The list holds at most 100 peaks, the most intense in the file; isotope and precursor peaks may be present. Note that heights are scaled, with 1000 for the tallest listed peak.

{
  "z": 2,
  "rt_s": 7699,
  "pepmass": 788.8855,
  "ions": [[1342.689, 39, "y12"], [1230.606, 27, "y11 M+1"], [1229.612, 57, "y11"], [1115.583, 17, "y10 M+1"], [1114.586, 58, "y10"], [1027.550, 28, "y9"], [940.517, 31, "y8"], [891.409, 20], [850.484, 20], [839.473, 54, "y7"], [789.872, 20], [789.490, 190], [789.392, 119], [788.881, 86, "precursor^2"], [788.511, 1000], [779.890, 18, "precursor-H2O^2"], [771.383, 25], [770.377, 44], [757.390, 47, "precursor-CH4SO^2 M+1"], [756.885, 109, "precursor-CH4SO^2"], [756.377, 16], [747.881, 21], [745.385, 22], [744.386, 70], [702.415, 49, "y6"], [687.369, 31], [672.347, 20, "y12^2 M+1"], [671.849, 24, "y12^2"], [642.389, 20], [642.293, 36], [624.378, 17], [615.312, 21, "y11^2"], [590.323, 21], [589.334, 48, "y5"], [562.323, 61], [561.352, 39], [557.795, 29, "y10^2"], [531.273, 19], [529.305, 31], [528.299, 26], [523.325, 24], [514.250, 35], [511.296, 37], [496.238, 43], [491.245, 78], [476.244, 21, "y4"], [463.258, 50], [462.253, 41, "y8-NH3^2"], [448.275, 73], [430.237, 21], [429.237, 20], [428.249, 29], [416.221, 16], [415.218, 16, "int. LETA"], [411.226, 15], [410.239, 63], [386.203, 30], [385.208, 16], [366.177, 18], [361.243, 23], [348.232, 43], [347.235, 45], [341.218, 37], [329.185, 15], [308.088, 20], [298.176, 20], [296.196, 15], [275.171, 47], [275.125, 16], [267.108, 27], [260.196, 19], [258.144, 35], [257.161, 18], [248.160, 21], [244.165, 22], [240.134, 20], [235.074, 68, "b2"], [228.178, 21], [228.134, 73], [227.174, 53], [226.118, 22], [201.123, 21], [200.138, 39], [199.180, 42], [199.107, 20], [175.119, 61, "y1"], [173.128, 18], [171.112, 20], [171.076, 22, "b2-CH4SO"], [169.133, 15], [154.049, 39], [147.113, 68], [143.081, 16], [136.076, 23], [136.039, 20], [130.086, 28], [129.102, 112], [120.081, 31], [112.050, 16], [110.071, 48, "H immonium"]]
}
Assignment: SM(ox)LDSSTHLLETAR 99%
Intensity explained: 22%
Organism: Danio rerio
Residues the ladder does not order: S1-M2, E11-A13

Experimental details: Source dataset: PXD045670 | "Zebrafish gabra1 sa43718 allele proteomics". The sample originates from Danio rerio. TCA precipitation, PreOmics iST tryptic digestion, C18 nanoLC (180 min gradient), Q Exactive Plus DDA top10 positive mode, label-free spectral counts. Sample details: material: whole brain homogenate. Peptides were generated by digestion with trypsin.